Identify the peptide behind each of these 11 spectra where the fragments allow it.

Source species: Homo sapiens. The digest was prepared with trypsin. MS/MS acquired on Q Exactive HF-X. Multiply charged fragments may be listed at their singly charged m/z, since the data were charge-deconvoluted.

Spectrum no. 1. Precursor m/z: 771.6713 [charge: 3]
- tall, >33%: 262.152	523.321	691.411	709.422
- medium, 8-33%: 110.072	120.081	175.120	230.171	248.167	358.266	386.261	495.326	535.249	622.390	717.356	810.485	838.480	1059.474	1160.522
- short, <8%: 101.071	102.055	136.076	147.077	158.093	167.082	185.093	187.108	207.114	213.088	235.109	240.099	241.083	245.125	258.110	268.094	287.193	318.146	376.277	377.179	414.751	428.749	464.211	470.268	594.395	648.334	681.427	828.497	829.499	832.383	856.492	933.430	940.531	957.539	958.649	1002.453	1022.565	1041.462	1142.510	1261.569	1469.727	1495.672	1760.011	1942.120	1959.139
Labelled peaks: y1+ +R at 175.120, y2+ +S at 262.152, y3+ +D at 377.179, y4+ +S at 464.211, y5+ +A at 535.249, y6+ +L at 648.334, b1+ +[TMT6plex]-G at 287.193, b2+ +V at 386.261, b3+ +H at 523.321, b4+ +V at 622.390, b5+ +S at 709.422, b6+ +F at 856.492, b6++ at 428.749, b7+ +T at 957.539, y1-NH3+ at 158.093, y2-NH3+ at 245.125, y7-H3PO4+ at 717.356, y8-H3PO4+ at 832.383, y9-H3PO4+ at 933.430, b5-H2O+ at 691.411, b6-H2O+ at 838.480, b7-H2O++ at 470.268, a2+ at 358.266, a3+ at 495.326, a4+ at 594.395, a5+ at 681.427, a6+ at 828.497, int VS at 187.108, int SF-CO at 207.114, int SF at 235.109, imm. H at 110.072, imm. F at 120.081, cleaved tag at 230.171
Candidates, best first:
1) [TMT6plex]-GVHVSFTTGS[Phospho]TDS[Phospho]LASDSR, 35%
2) [TMT6plex]-GVHVSFTT[Phospho]GSTDS[Phospho]LASDSR, 30%
3) [TMT6plex]-GVHVSFT[Phospho]TGSTDS[Phospho]LASDSR, 25%
Neutral mass: 2311.992 Da

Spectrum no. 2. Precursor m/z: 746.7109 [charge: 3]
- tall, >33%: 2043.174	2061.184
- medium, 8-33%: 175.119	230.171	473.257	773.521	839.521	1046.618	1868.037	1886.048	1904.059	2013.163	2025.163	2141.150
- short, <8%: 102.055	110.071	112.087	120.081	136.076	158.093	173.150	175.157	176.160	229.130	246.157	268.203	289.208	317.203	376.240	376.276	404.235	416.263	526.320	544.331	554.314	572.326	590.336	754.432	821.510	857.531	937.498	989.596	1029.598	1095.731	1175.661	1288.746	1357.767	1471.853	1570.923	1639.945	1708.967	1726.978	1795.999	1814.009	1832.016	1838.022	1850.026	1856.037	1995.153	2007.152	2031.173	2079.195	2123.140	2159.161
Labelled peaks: y1+ +R at 175.119, y2+ +A at 246.157, y4+ +GL at 416.263, y5+ +K[TMT6plex] at 773.521, y7+ +SE at 989.596, y8+ +G at 1046.618, y9+ +E at 1175.661, y10+ +L at 1288.746, b1+ +[TMT6plex]-S at 317.203, b2+ +S at 404.235, y1-NH3+ at 158.093, y2-NH3+ at 229.130, y8-NH3+ at 1029.598, y11-H3PO4+ at 1357.767, b3-H3PO4+ at 473.257, b4-H3PO4+ at 572.326, a1+ at 289.208, a2+ at 376.240, imm. E at 102.055, imm. R-NH3 at 112.087, cleaved tag at 230.171
Candidates, best first:
1) [TMT6plex]-SSS[Phospho]VLS[Phospho]LEGSEK[TMT6plex]GLAR, 98%
Neutral mass: 2237.111 Da
Residues the ladder does not order: S3-S6, S10-E11, G13-L14

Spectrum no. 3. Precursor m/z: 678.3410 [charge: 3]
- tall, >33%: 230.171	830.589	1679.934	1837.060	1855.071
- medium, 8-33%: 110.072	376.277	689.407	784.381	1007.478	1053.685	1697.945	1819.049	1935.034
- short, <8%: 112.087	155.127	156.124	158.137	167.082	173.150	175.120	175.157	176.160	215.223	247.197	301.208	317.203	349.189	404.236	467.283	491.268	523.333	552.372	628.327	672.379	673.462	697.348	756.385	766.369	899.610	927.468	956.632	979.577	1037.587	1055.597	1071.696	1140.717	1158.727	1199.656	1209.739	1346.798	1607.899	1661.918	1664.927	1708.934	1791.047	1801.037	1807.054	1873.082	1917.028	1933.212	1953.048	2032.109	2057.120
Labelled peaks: y1+ +K[TMT6plex] at 376.277, y3+ +PK[TMT6plex] at 830.589, b1+ +[TMT6plex]-S at 317.203, b2+ +S at 404.236, b3+ +S at 491.268, b4+ +H at 628.327, y4-H3PO4+ at 899.610, y4-H2O+ at 979.577, y5-H3PO4+ at 956.632, y5-NH3+ at 1037.587, y6-H3PO4+ at 1053.685, y7-H3PO4+ at 1140.717, b5-H3PO4+ at 697.348, b6-H3PO4+ at 784.381, imm. H at 110.072, cleaved tag at 230.171
Candidates, best first:
1) [TMT6plex]-SSSHS[Phospho]SPGS[Phospho]PK[TMT6plex]K[TMT6plex], 95%
Neutral mass: 2032.001 Da
Residues the ladder does not order: S5-S9, P10-K11

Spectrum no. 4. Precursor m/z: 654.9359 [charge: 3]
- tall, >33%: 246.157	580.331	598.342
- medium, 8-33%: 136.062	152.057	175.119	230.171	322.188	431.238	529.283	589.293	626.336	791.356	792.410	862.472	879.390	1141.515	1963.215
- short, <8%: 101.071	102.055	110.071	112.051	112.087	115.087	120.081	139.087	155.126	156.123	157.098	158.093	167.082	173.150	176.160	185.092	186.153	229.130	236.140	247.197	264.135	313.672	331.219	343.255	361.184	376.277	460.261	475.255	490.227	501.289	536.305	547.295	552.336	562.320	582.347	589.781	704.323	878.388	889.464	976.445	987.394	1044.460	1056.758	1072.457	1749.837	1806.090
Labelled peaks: y1+ +R at 175.119, y2+ +A at 246.157, y3+ +D at 361.184, y4+ +E at 490.227, y5+ +V at 589.293, y6+ +D at 704.323, y7+ +S at 791.356, y8+ +S at 878.388, b1+ +[TMT6plex]-T at 331.219, b2+ +E at 460.261, y1-NH3+ at 158.093, y2-NH3+ at 229.130, y10-H3PO4+ at 1044.460, y11-H3PO4+ at 1141.515, b3-H3PO4+ at 529.283, b4-H3PO4+ at 626.336, imm. E at 102.055, imm. R-NH3 at 112.087, cleaved tag at 230.171
Candidates, best first:
1) [TMT6plex]-TES[Phospho]PPS[Phospho]PSSDVEDAR, 98%
Neutral mass: 1961.786 Da
Residues the ladder does not order: S3-P7

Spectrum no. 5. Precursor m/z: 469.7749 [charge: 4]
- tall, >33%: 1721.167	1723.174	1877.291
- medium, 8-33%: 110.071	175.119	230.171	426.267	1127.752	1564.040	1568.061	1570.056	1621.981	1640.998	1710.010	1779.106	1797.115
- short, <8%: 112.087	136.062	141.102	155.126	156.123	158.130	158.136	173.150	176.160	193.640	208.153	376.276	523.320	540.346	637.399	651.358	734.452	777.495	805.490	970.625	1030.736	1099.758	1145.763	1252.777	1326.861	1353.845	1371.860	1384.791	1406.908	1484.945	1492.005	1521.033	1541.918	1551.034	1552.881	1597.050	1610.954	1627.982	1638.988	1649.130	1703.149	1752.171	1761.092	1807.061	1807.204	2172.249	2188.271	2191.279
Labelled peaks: y1+ +R at 175.119, y5+ at 651.358, b4-H3PO4+ at 1127.752, b6-H3PO4+ at 1353.845, a3+ at 1030.736, imm. H at 110.071, imm. R-NH3 at 112.087, cleaved tag at 230.171
Candidates, best first:
1) [TMT6plex]-NK[TMT6plex]K[TMT6plex]S[Phospho]PEIHR, 90%
Neutral mass: 1875.070 Da
Residues the ladder does not order: N1-S4, P5-H8

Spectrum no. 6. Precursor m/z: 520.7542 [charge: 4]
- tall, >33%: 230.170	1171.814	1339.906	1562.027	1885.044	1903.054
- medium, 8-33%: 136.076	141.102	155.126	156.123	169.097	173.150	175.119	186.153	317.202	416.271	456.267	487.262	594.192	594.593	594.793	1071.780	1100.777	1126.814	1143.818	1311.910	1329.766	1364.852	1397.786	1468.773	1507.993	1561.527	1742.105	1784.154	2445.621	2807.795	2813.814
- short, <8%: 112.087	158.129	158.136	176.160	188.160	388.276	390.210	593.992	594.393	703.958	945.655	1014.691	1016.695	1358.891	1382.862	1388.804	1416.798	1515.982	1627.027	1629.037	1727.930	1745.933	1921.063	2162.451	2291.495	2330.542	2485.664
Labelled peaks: y1+ +R at 175.119, y4+ +GAS at 390.210, y5+ +P at 487.262, b1+ +[TMT6plex]-S at 317.202, b2+ +V at 416.271, a2+ at 388.276, imm. R-NH3 at 112.087, imm. Y at 136.076, cleaved tag at 230.170
Candidates, best first:
1) [TMT6plex]-SVPT[Phospho]AYRVSRS[Phospho]PGASR, 25%
2) [TMT6plex]-SVPTAY[Phospho]RVSRS[Phospho]PGASR, 20%
3) [TMT6plex]-SVPTAYRVS[Phospho]RS[Phospho]PGASR, 20%
4) [TMT6plex]-SVPT[Phospho]AY[Phospho]RVSRSPGASR, 10%
Neutral mass: 2078.988 Da

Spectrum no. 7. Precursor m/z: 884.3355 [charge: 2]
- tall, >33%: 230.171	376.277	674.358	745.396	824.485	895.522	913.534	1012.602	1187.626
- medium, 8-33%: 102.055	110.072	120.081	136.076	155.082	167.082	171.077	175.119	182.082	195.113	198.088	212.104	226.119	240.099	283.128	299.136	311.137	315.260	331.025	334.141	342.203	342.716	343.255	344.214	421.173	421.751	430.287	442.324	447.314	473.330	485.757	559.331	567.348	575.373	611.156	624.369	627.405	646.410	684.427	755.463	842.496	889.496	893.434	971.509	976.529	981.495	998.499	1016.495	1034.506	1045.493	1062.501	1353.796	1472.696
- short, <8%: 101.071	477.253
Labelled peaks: y1+ +Y at 182.082, y2+ +T at 283.128, b1+ +[TMT6plex]-I at 343.255, b2+ +S at 430.287, b3+ +E at 559.331, b4+ +D at 674.358, b5+ +A at 745.396, b8-H3PO4+ at 1062.501, a1+ at 315.260, imm. E at 102.055, imm. Y at 136.076, cleaved tag at 230.171
Candidates, best first:
1) [TMT6plex]-ISEDAM[Oxidation]S[Phospho]TAS[Phospho]STY, 35%
2) [TMT6plex]-ISEDAM[Oxidation]S[Phospho]TASS[Phospho]TY, 25%
3) [TMT6plex]-ISEDAM[Oxidation]ST[Phospho]AS[Phospho]STY, 15%
4) [TMT6plex]-ISEDAM[Oxidation]ST[Phospho]ASS[Phospho]TY, 10%
Neutral mass: 1766.656 Da

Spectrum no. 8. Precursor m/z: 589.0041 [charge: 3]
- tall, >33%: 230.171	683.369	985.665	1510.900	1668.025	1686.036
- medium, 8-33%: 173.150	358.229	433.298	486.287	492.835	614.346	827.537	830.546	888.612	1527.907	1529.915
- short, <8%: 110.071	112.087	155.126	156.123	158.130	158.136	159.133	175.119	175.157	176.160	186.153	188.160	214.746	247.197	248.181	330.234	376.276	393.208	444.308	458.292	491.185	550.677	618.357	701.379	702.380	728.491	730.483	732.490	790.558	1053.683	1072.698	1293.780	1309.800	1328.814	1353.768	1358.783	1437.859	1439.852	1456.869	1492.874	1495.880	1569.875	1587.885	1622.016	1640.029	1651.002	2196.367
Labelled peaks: y1+ +K[TMT6plex] at 376.276, y2+ +G at 433.298, y3+ +K[TMT6plex] at 790.558, y4++ +P at 444.308, y5++ +P at 492.835, b1+ +[TMT6plex]-Q at 358.229, b2+ +Q at 486.287, b3+ +Q at 614.346, y6-H3PO4+ at 1053.683, y8-H3PO4+ at 1309.800, b4-H3PO4+ at 683.369, a1+ at 330.234, a2+ at 458.292, cleaved tag at 230.171
Candidates, best first:
1) [TMT6plex]-QQQS[Phospho]PPK[TMT6plex]GK[TMT6plex], 99%
Neutral mass: 1763.990 Da
Residues the ladder does not order: none

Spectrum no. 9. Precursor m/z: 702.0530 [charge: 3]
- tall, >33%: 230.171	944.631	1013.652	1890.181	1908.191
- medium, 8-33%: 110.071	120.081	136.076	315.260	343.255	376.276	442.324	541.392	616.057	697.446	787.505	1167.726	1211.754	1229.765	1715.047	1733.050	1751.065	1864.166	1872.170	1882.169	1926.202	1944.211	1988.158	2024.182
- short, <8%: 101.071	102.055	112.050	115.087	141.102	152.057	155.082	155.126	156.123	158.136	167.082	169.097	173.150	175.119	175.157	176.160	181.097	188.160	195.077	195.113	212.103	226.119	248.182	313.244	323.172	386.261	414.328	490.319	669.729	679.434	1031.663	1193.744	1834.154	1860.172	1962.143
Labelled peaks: y1+ +K[TMT6plex] at 376.276, y2+ +N at 490.319, y4+ +PK[TMT6plex] at 944.631, b1+ +[TMT6plex]-L at 343.255, b2+ +V at 442.324, b3+ +V at 541.392, y5-H3PO4+ at 1013.652, y7-H3PO4+ at 1211.754, b5-H3PO4+ at 697.446, a1+ at 315.260, a2+ at 414.328, cleaved tag at 230.171
Candidates, best first:
1) [TMT6plex]-LVVSS[Phospho]PTS[Phospho]PK[TMT6plex]NK[TMT6plex], 50%
2) [TMT6plex]-LVVSS[Phospho]PT[Phospho]SPK[TMT6plex]NK[TMT6plex], 25%
3) [TMT6plex]-LVVS[Phospho]SPTS[Phospho]PK[TMT6plex]NK[TMT6plex], 10%
4) [TMT6plex]-LVVS[Phospho]S[Phospho]PTSPK[TMT6plex]NK[TMT6plex], 5%
Neutral mass: 2103.137 Da

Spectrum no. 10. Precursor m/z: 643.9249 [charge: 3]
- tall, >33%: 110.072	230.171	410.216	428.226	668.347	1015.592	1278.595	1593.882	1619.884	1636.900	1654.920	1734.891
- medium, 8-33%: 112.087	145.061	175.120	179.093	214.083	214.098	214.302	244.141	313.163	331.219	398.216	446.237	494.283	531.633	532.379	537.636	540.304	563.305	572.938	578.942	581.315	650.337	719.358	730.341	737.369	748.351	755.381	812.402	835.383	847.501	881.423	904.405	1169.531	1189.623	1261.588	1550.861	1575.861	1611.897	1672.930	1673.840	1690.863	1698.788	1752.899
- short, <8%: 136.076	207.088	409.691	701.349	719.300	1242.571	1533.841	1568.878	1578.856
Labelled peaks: y1+ +R at 175.120, b1+ +[TMT6plex]-T at 331.219, b2+ +Y at 494.283, b3+ +S at 581.315, b4+ +S at 668.347, b5+ +S at 755.381, b6+ +G at 812.402, y2-H3PO4+ at 244.141, y4-H3PO4+ at 428.226, b3-H2O+ at 563.305, b4-H2O+ at 650.337, b5-H2O+ at 737.369, b7-H2O+ at 881.423, b11-H3PO4+ at 1169.531, imm. H at 110.072, imm. R-NH3 at 112.087, imm. Y at 136.076, cleaved tag at 230.171
Candidates, best first:
1) [TMT6plex]-TYSSSGSSGGS[Phospho]HPSS[Phospho]R, 45%
2) [TMT6plex]-TYSSSGSSGGS[Phospho]HPS[Phospho]SR, 15%
3) [TMT6plex]-TYSSSGSS[Phospho]GGSHPSS[Phospho]R, 10%
4) [TMT6plex]-TYSSSGS[Phospho]SGGSHPSS[Phospho]R, 10%
Neutral mass: 1928.753 Da

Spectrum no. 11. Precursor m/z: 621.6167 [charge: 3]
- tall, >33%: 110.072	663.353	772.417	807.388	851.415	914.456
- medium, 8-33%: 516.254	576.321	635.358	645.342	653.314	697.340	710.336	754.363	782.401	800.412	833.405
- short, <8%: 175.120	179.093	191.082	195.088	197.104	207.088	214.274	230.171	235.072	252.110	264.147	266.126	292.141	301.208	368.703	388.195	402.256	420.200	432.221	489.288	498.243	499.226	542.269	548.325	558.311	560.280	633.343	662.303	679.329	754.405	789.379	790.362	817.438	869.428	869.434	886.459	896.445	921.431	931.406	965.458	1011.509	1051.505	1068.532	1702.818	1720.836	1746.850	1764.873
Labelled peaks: y1+ +R at 175.120, b1+ +[TMT6plex]-A at 301.208, b2+ +T at 402.256, b3+ +S at 489.288, b4+ +S at 576.321, b5+ +S at 663.353, b6+ +H at 800.412, b7+ +N at 914.456, b8+ +P at 1011.509, b9+ +G at 1068.532, y4-H3PO4+ at 432.221, y5-H3PO4+ at 560.280, y6-H3PO4+ at 697.340, y7-H3PO4+ at 754.363, y8-H3PO4+ at 851.415, y9-H3PO4+ at 965.458, b4-H2O+ at 558.311, b5-H2O+ at 645.342, b6-H2O+ at 782.401, b7-H2O+ at 896.445, b9-NH3+ at 1051.505, a4+ at 548.325, a5+ at 635.358, a6+ at 772.417, a7+ at 886.459, int GH at 195.088, int HN at 252.110, int HQ at 266.126, int PGH at 292.141, int PGHQ at 420.200, imm. H at 110.072, cleaved tag at 230.171
Candidates, best first:
1) [TMT6plex]-ATSSSHNPGHQS[Phospho]TSR, 45%
2) [TMT6plex]-ATSSSHNPGHQSTS[Phospho]R, 30%
3) [TMT6plex]-ATSSSHNPGHQST[Phospho]SR, 25%
Neutral mass: 1861.828 Da